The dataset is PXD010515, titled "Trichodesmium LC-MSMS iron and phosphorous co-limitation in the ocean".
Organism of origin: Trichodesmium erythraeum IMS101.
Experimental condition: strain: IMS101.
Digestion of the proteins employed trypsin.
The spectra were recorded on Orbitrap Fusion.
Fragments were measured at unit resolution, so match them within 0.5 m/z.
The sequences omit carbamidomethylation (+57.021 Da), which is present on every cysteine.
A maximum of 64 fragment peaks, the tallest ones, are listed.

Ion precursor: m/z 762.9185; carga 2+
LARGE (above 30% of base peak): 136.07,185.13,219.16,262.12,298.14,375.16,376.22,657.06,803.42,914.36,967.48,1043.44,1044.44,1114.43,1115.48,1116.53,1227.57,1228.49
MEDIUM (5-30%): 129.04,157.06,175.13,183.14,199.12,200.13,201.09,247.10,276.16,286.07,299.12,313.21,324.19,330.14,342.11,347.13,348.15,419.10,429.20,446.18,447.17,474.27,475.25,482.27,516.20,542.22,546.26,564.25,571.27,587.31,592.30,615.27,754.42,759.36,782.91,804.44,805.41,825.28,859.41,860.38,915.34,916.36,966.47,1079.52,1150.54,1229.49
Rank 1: VFQAIYSEIVLDK
Confidence: 0.99
Next best: -
Elemental formula: C72H113N15O21
Calculated monoisotopic mass: 1523.8235 Da
Protein match: histidine kinase (Tery_3575, Q10YL5)
Protein's organism: Trichodesmium erythraeum
Residues the ladder does not order: V1-F2, Q3-A4, S7-E8, V10-L11, D12-K13
Matched peaks: 262.12 -> y2; 474.27 -> y4; 587.31 -> y5; 803.42 -> y7; 966.47 -> y8; 1079.52 -> y9; 247.10 -> b2; 446.18 -> b4; 129.04 -> y1-H2O; 429.20 -> b4-NH3; 542.22 -> b5-NH3; 219.16 -> a2; 347.13 -> a3; 375.16 -> y3 or b3; 1150.54 -> b10 or y10; 136.07 -> immonium Y; 804.44 -> y7+i